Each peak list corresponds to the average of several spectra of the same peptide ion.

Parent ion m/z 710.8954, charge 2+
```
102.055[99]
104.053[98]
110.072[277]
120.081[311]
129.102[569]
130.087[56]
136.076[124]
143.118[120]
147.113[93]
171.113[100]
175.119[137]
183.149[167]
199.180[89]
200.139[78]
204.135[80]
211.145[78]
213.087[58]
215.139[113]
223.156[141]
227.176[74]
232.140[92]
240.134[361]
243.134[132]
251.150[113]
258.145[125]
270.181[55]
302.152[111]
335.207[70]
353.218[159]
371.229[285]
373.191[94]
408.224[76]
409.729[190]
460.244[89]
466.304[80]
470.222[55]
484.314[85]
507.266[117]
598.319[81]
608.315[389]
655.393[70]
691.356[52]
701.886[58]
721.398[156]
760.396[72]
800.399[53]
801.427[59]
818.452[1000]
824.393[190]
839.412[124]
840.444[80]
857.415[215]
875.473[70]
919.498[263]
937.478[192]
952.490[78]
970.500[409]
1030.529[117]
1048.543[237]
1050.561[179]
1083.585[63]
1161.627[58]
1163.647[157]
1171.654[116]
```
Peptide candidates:
#1 EKLLLDPGFGFGK | firm
Calculated mass: 1419.7762 Da
Intensity explained: 34%
Bonds covered: 7 of 12
From protein: Dihydropteroate synthase (folP, P0AC13)
Protein positions: 180-192
Species: Escherichia coli
Residues whose order the peaks leave open: E1-K2, D6-F9, G10-F11
Fragment ions: 102.055 a1, 120.081 imm(F), 129.102 y1-H2O, 130.087 y1-NH3, 147.113 y1, 204.135 y2, 240.134 b2-H2O, 258.145 b2, 302.152 int PGF, 353.218 b3-H2O, 371.229 b3, 408.224 y4, 466.304 b4-H2O, 484.314 b4, 701.886 precursor-H2O²⁺, 824.393 y8, 937.478 y9, 1050.561 y10, 1163.647 y11

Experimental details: Sample organism: Escherichia coli. Fragmentation | HCD.